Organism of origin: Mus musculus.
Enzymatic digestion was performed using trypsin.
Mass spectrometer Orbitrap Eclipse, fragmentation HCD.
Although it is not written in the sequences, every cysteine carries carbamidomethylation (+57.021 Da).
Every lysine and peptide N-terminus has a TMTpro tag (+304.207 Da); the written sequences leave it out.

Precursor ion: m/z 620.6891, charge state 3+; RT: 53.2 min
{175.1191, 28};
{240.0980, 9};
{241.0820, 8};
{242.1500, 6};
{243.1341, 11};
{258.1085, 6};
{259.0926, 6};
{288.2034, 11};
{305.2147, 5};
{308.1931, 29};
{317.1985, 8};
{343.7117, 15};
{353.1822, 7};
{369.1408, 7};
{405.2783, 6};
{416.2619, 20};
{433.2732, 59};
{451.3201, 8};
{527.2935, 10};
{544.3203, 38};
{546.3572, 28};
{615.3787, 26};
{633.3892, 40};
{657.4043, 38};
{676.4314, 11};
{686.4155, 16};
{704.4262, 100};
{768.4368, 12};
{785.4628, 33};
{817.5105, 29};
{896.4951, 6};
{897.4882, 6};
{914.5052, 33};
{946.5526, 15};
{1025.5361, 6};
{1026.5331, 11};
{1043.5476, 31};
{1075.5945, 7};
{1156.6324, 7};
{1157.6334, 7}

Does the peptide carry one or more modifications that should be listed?
None.

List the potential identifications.
QISALEEQLQQIR, near certain

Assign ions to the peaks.
y1 = 175.1191, EQ-H2O internal = 240.0980, EE-H2O internal = 241.0820, QL internal = 242.1500, LE internal = 243.1341, EQ internal = 258.1085, EE internal = 259.0926, y2 = 288.2034, intact tag = 305.2147, a1 = 405.2783, y3 = 416.2619, b1 = 433.2732, y4-NH3 = 527.2935, y4 = 544.3203, b2 = 546.3572, b3-H2O = 615.3787, b3 = 633.3892, y5 = 657.4043, a4 = 676.4314, b4-H2O = 686.4155, b4 = 704.4262, y6-NH3 = 768.4368, y6 = 785.4628, b5 = 817.5105, y7-H2O = 896.4951, y7 = 914.5052, b6 = 946.5526, y8-H2O = 1025.5361, y8 = 1043.5476, b7 = 1075.5945, y9 = 1156.6324, y9 iso1 = 1157.6334

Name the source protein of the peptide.
Keratin, type I cytoskeletal 10 (Krt10, P02535), residues 408 to 420; it is shared, with other genes numbering 1.

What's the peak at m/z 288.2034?
The ion at m/z 288.2034 is y2, corresponding to the last 2 residues (IR), charge 1+.

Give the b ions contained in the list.
b1, b2, b3, b4, b5, b6 and b7.

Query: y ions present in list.
y1, y2, y3, y4, y5, y6, y7, y8 and y9.